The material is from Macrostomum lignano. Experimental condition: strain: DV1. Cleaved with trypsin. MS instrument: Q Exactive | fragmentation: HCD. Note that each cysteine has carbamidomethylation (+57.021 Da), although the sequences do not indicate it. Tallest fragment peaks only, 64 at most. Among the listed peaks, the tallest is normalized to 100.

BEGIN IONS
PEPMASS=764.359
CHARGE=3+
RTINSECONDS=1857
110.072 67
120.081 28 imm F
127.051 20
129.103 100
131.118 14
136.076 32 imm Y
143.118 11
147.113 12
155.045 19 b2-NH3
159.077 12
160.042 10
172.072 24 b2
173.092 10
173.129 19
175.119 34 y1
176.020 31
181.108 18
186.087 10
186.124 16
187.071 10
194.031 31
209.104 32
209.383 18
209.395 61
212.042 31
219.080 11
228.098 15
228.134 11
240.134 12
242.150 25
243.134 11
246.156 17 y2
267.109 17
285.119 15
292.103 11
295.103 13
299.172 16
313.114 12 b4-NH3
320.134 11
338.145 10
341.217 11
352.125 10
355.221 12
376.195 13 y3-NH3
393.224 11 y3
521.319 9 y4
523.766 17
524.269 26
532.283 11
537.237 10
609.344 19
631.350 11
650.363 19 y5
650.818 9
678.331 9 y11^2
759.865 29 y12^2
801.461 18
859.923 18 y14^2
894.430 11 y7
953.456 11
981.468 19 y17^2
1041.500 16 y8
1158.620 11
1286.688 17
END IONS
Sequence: GNGTGGESIYGEKFEDEKFAR, almost certain
Modifications: none
Molecular formula: C99H147N27O36
Calculated mass: 2290.0502 Da
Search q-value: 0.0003
Neutral mass: 2290.055 Da
Stretches of unproven order: G1-N2, G3-T4, G5-E7, S8-I9, G11-K13, E15-D16